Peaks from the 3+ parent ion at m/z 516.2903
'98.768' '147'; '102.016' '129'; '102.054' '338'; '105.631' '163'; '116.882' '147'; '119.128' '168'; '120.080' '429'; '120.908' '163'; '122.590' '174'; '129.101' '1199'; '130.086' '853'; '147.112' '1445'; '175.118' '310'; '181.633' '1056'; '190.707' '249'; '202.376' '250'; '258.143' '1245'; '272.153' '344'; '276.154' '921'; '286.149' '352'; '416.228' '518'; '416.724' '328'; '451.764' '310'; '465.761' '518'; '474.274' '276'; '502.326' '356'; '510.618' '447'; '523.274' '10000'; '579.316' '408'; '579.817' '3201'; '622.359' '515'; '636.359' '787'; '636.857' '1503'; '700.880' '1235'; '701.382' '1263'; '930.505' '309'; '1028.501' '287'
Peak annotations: 147.112 y1+, 276.154 y2+, 502.326 y4+, 286.149 b4++, 416.228 b6++, 930.505 b7+, 465.761 b7++, 523.274 b8++, 579.817 b9++, 636.359 b10++, 700.880 b11++, 129.101 y1-H2O+, 130.086 y1-NH3+, 258.143 y2-H2O+, 1028.501 b8-NH3+, 510.618 prec-NH3+++, 102.054 imm(E), 120.080 imm(F), 701.382 b11++ M+1
Suggested sequence: RREEIFVDIIEK
Assignment confidence: 0.99
Modified residues: none
Share of listed intensity explained: 79%
Bond coverage: 7 of 11

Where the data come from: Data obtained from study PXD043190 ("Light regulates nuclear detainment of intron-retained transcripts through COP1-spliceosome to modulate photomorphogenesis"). Sample source (organism): Arabidopsis thaliana. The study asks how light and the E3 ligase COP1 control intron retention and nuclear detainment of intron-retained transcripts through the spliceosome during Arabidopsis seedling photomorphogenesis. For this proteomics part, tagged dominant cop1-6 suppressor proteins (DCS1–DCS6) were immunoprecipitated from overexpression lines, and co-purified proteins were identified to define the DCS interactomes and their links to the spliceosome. Proteolysis was carried out with trypsin. Fragmentation was carried out by HCD, with Orbitrap Fusion as the instrument.